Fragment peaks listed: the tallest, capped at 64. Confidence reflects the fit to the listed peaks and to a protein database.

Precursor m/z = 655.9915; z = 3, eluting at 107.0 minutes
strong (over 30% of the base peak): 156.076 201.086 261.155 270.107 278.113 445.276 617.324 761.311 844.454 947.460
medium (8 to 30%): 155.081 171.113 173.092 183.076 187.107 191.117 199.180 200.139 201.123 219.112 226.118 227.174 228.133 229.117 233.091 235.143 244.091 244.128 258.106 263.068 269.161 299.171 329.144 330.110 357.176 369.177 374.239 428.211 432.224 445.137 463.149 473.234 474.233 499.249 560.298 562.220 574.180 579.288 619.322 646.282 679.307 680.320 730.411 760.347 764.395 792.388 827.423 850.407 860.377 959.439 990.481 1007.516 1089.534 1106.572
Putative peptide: unassigned

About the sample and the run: Peptides were produced with trypsin as the protease. The experiment used Q Exactive as its mass spectrometer.